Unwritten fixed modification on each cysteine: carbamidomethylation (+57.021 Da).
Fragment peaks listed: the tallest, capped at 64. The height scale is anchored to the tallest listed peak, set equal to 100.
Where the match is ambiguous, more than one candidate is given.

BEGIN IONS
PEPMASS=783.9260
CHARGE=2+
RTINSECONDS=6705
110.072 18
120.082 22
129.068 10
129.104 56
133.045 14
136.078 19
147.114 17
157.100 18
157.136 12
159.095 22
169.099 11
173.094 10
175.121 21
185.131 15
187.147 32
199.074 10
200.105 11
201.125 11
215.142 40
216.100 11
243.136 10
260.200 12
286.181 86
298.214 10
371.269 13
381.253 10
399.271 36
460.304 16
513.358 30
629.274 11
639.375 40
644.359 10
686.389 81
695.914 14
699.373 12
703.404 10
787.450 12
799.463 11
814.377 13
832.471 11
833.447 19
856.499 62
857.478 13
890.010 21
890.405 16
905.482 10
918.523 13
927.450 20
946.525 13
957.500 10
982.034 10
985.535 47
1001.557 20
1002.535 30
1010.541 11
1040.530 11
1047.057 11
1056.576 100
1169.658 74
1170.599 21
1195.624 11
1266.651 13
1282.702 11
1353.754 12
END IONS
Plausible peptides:
1. GAATANYMEVVSLLK [0.60]
Peak identities: y1-H2O (129.10), Y immonium (136.08), y1 (147.11), y4 (460.30), y8 (918.52), y11 (1266.65), y2 (260.20), y10 (1195.62), b3 (200.11), b2 (129.07)

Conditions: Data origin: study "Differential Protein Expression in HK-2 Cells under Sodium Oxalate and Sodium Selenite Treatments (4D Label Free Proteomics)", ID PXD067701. Sample from Homo sapiens. Sample conditions: strain: HK-2; material: cells. The proteins were cleaved with trypsin. Fragmentation: HCD; instrument: Q Exactive.